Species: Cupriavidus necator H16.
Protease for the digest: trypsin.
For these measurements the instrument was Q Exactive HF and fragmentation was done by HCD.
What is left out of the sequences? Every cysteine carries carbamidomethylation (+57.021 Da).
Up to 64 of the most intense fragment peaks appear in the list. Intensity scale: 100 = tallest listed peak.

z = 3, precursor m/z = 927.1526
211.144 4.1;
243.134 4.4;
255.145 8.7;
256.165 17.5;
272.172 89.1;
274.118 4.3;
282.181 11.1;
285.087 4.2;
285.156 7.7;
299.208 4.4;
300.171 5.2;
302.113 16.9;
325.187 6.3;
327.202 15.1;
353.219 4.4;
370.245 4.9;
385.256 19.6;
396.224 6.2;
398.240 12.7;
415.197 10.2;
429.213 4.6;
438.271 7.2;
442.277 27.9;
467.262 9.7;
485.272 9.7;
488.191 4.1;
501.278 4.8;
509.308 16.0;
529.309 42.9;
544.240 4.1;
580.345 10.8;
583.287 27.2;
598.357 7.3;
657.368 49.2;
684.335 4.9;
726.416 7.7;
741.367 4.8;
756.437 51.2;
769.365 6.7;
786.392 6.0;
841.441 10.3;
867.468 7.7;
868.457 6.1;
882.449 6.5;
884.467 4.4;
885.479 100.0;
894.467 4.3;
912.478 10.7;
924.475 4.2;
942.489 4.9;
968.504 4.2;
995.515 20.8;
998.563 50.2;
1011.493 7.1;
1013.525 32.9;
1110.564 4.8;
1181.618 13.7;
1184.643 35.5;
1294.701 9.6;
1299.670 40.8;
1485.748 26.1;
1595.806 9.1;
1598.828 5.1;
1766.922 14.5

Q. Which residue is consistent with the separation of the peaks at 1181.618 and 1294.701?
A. Observed 113.083, residue mass 113.084, matched to leucine or isoleucine (L/I).

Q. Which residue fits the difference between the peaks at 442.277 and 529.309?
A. Observed 87.032, residue mass 87.032, matched to serine (S).

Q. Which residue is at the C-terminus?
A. It is arginine (R).

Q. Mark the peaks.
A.
  211.144 internal-LP
  243.134 internal-LE
  255.145 y2-NH3
  256.165 b3
  272.172 y2
  274.118 internal-WD-CO
  282.181 internal-PAL
  299.208 a4
  300.171 internal-LW
  302.113 internal-WD
  327.202 b4
  370.245 a5
  385.256 y3
  398.240 b5
  415.197 internal-LWD
  429.213 internal-WLE
  442.277 y4
  467.262 b6-H2O
  485.272 b6
  488.191 internal-WDW
  529.309 y5
  544.240 internal-DWLE
  580.345 b7-H2O
  583.287 internal-PALWD
  598.357 b7
  657.368 y6
  726.416 b8
  756.437 y7
  769.365 internal-PALWDW
  841.441 b9
  867.468 y8-H2O
  868.457 y8-NH3
  885.479 y8
  894.467 b10-H2O
  912.478 b10
  995.515 b11-H2O
  998.563 y9
  1013.525 b11
  1181.618 b13
  1184.643 y10
  1294.701 b14
  1299.670 y11
  1485.748 y12
  1595.806 b16
  1598.828 y13
  1766.922 y15

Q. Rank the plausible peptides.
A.
1. AALAASLQDATPALWDWLEVQSGLPR (confident)

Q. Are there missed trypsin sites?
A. It has none.

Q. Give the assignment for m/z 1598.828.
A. It is y13 at m/z 1598.828: the last 13 residues (LWDWLEVQSGLPR), charge 1+.

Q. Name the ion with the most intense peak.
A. It is y8 at m/z 885.479: the last 8 residues (EVQSGLPR), charge 1+.